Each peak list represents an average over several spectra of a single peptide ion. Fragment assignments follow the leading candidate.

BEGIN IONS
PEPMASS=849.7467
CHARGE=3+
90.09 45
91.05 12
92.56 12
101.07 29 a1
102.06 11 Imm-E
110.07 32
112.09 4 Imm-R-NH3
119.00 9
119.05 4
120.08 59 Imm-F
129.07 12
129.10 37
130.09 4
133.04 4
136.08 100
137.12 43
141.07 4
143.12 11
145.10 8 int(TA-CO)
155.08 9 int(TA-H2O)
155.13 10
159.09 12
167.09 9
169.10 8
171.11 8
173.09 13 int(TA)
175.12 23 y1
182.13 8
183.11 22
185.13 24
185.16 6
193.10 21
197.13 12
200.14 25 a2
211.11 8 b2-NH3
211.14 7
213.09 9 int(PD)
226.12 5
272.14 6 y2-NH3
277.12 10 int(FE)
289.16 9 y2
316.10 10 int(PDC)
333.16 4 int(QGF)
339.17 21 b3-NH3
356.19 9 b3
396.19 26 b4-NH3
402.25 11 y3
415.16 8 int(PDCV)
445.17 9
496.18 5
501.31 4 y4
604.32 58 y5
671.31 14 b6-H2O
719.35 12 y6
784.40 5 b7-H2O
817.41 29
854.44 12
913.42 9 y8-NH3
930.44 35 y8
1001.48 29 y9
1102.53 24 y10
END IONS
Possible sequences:
- QVQGFEINGNTGSLTANPDCVINR (prob. 90%)
PTMs: none; Chemical formula: C106H171N33O38S; Calculated mass: 2546.2183 Da; Matched intensity: 48%; Protein: Penicillin-binding protein activator LpoA (lpoA, P45464); Organism: Escherichia coli; Residues the ladder does not order: Q1-Q3, G4-L14, N17-P18

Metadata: The analysed material came from Escherichia coli. Fragmentation used: HCD.